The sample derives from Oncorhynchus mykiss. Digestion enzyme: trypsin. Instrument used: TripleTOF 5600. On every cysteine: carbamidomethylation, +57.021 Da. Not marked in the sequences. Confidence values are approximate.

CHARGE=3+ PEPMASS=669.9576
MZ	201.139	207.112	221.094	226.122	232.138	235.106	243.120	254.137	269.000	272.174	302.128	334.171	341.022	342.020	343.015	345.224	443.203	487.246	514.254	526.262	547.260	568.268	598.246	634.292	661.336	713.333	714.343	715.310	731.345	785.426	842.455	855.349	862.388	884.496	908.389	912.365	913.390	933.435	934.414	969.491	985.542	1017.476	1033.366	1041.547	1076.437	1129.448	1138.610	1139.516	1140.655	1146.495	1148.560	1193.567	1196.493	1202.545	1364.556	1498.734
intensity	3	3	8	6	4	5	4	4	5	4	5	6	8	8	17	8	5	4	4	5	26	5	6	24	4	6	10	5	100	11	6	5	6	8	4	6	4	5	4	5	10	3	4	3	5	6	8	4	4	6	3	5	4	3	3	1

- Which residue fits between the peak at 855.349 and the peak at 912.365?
  The separation is 57.016, consistent with glycine (G) at residue mass 57.021.

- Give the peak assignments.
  {"232.14": "y2", "547.26": "y5", "634.29": "y6", "731.35": "y7", "862.39": "y8", "933.44": "y9", "334.17": "b3", "855.35": "b7", "912.37": "b8", "713.33": "y7-H2O", "1364.56": "y13-H2O", "1129.45": "b10-NH3", "207.11": "int. YA-CO", "235.11": "int. YA"}

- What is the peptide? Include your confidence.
  #1 IGYYENDGYAMPSPSMGR (confidence 0.99)

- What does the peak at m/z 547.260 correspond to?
  That's y5 at m/z 547.260, in other words the last 5 residues (PSMGR), charge 1+.

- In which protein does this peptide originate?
  Fatty-acid amide hydrolase 1 (LOC110538411, A0A8C7NHQ6), residues 358 to 375 (other genes whose proteins hold it: 3).

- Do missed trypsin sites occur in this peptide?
  Missed cleavages: none.

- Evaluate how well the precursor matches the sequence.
  Taking 669.9574 as the calculated m/z, the error equals +0.4 ppm.